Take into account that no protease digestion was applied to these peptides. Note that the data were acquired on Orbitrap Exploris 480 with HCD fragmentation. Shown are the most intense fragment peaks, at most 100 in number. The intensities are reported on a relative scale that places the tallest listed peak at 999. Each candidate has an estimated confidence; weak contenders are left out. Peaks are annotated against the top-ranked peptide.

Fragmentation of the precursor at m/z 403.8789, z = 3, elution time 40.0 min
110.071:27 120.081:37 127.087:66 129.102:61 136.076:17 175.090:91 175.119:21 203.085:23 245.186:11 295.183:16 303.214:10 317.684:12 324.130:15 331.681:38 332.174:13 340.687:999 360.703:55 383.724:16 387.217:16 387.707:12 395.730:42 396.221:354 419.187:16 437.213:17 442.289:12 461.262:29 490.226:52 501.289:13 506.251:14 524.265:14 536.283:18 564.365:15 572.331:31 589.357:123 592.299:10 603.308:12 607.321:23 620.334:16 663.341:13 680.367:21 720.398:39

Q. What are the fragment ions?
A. y3 +ERD = 419.187; y4 +A = 490.226; y5 +L = 603.308; y7^2 +VA = 387.217; b3 +DAH = 324.130; b4 +L = 437.213; b5 +V = 536.283; b6 +A = 607.321; b7 +L = 720.398; b7^2 = 360.703; b8^2 +A = 396.221; Imm-H = 110.071

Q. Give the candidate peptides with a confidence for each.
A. DAHLVALAERD
Certainty: 0.99

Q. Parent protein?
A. Proteasome subunit alpha type-6 (PSMA6, P60900, Homo sapiens), residues 236 to 246.